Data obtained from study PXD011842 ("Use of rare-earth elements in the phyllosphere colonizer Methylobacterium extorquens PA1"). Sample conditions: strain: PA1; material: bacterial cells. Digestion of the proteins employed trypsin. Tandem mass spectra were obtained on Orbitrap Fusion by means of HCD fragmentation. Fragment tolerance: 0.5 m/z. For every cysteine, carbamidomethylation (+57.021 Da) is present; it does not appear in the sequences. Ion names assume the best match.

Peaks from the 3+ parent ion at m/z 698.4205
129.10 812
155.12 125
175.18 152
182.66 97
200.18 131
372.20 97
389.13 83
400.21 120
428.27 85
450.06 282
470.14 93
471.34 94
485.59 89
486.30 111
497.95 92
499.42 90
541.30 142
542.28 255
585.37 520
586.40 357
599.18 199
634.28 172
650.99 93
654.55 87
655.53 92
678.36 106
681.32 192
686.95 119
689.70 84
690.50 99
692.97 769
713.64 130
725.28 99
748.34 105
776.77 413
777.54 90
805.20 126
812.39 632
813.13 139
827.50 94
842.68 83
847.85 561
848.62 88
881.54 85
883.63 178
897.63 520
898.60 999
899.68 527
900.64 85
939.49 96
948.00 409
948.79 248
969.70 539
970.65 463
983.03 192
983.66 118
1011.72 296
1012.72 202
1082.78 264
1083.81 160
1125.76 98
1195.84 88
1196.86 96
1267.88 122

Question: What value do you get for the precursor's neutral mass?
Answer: It comes to 2092.240 Da, via (m/z − 1.00728) × 3.

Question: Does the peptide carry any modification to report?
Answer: The answer is no.

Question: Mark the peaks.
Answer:
y1 175.18
y3 389.13
y5 585.37
y6 713.64
y9 969.70
y9++ 485.59
y10 1082.78
y12++ 634.28
y13++ 690.50
y14++ 748.34
y15++ 776.77
y16++ 812.39
y17++ 847.85
y19++ 948.00
y20++ 983.03
b2 200.18
b4 400.21
b5 471.34
b9 827.50
b11 1011.72
y3-NH3 or a4 372.20
b10++ or y8++ 450.06
b6 or y10++ 542.28
y8-NH3 or b10-NH3 881.54
y8 or b10 898.60
y11 or b13 1195.84
b11 iso1 1012.72
y10 iso1 1083.81

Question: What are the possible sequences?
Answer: KATVAAGDLALIAGQKPVITR
Est. probability: 99%

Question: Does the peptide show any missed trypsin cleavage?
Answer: The missed-cleavage count is 1, with no cut after K1.